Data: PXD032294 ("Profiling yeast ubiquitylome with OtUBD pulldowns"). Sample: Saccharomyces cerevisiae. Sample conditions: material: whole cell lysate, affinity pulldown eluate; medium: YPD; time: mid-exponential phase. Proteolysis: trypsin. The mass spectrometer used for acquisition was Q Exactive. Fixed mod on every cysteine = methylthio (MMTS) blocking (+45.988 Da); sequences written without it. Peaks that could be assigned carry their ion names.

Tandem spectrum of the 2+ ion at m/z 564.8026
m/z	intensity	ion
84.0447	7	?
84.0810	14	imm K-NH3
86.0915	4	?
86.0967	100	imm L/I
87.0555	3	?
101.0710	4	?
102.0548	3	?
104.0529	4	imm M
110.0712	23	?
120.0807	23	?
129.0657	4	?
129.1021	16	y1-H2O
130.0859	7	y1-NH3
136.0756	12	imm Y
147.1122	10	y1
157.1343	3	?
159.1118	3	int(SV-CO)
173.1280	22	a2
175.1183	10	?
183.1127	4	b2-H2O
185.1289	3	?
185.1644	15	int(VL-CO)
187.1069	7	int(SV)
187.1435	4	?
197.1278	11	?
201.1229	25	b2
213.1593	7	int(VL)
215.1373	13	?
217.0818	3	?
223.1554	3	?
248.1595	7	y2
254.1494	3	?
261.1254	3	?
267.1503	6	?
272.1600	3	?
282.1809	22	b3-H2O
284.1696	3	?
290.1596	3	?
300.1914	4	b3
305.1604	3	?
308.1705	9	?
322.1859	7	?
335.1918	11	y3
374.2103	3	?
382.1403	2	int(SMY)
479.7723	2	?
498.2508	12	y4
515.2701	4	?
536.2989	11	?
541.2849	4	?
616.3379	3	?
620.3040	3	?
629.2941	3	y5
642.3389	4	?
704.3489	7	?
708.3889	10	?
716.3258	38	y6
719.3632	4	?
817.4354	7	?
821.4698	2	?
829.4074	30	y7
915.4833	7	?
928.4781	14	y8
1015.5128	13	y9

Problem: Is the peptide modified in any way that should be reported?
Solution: Modifications to report: none.

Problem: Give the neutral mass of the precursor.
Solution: Subtract 1.00728 from the m/z and multiply the result by 2: 1127.591 Da.

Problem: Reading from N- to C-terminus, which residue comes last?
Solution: Lysine [K].

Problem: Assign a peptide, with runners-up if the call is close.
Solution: LSVLSMYSTK (near certain, 99%)

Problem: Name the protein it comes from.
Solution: Serine/threonine-protein kinase GIN4 (GIN4, Q12263), residues 811 to 820.